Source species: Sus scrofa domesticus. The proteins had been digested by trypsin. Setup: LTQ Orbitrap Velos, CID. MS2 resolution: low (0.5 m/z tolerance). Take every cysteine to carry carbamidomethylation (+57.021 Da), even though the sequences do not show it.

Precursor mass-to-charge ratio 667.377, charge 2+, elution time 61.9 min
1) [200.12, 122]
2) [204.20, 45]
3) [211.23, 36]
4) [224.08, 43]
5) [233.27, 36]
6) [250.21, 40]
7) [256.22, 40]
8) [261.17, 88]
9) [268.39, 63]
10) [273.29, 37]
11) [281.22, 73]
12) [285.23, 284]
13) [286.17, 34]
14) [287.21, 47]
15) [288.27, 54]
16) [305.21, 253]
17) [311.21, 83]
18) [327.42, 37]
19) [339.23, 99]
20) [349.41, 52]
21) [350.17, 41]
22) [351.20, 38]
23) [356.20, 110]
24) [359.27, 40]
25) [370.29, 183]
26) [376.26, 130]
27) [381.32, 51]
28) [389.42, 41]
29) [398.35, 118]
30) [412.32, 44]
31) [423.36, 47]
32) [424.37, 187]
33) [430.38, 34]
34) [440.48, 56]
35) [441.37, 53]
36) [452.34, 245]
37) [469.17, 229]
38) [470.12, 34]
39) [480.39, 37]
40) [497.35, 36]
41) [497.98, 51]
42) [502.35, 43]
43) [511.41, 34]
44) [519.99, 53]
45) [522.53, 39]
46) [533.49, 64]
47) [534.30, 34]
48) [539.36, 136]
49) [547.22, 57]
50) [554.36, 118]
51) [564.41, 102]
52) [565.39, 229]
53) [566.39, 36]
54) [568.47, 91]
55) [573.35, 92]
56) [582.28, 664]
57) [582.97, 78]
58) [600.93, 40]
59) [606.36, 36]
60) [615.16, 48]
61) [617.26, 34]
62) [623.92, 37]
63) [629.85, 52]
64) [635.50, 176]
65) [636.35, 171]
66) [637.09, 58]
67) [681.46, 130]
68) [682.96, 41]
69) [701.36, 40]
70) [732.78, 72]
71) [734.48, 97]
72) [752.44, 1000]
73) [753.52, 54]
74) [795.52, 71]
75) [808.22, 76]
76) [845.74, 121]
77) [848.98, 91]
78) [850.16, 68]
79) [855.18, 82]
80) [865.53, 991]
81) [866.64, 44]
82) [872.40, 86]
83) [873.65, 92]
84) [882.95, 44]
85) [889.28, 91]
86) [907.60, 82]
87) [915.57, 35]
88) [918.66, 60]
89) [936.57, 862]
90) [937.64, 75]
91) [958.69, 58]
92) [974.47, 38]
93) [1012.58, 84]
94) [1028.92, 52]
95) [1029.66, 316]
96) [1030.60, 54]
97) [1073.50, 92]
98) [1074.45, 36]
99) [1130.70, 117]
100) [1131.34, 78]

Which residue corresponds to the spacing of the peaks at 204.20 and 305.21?
The gap equals 101.01 and corresponds to threonine (T), which has a residue mass of 101.05.

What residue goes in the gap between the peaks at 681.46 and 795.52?
Taking the difference yields 114.06, in agreement with asparagine (N), residue mass 114.04.

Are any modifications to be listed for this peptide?
None to report.

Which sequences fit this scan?
GINIAIVNYATGK, probability 0.99

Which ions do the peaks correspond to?
752.44 = y7 | 865.53 = y8 | 936.57 = y9 | 582.28 = b6 or y11(2+) | 1029.66 = b10 | 285.23 = b3 | 305.21 = y3 | 452.34 = b5-17 | 565.39 = b6-17 | 370.29 = a4 | 539.36 = y5 | 681.46 = b7 | 376.26 = y4 | 398.35 = b4 | 1130.70 = b11 | 564.41 = b6-18 | 734.48 = y7-18 | 1012.58 = b10-17 | 937.64 = y9+i | 795.52 = b8 | 958.69 = b9 | 753.52 = y7+i | 288.27 = y3-17 | 1030.60 = b10+i | 381.32 = b4-17 | 287.21 = y3-18 | 204.20 = y2 | 866.64 = y8+i | 359.27 = y4-17 | 566.39 = b6-17+i

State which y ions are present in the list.
y2, y3, y4, y5, y7, y8 and y9.

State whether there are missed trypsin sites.
Count: 0.